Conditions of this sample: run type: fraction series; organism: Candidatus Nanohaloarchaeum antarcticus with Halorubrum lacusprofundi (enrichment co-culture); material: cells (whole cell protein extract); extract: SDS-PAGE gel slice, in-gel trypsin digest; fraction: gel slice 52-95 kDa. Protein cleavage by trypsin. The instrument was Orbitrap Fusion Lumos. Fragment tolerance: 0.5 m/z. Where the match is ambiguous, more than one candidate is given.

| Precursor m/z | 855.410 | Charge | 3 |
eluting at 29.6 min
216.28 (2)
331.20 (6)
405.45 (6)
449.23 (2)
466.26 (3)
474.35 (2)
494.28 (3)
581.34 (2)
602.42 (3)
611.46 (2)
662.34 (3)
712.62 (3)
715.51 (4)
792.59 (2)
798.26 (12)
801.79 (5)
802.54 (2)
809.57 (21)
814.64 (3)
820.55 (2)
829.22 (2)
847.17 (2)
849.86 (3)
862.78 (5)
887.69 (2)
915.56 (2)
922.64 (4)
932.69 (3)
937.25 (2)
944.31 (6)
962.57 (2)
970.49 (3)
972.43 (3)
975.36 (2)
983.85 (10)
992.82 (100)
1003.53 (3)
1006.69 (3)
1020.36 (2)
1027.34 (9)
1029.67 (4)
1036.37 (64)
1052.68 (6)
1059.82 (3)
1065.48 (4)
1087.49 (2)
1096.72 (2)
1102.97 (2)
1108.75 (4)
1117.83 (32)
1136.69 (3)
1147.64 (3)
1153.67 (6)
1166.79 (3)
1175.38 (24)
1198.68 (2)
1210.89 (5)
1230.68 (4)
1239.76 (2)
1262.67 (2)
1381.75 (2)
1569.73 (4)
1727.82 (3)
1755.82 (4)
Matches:
#1 SGADYSPYEGREVTGWPTHTVVR - 99%
Mods: none; Explained intensity: 76%; Backbone bonds with an ion: 14 of 22; Neutral mass: 2563.208 Da; Residues the ladder does not order: S1-G2, P7-E9, G10-R11, E12-V13, P17-T18, V21-R23
Assigned peaks: 992.82 (y17++); 1036.37 (y18++); 1117.83 (y19++); 1175.38 (y20++); 809.57 (y7); 798.26 (y14++); 983.85 (y17-H2O++); 1027.34 (b10 or y18-H2O++); 1153.67 (y10); 405.45 (y7++); 331.20 (b4); 1052.68 (y9); 1210.89 (y21++); 1569.73 (b15); 1755.82 (b16); 1108.75 (y19-H2O++); 466.26 (a5); 970.49 (b9); 494.28 (b5); 1136.69 (y10-NH3); 216.28 (b3); 792.59 (y7-NH3); 581.34 (b6); 1096.72 (b20++); 611.46 (y5); 1381.75 (y12); 474.35 (y4)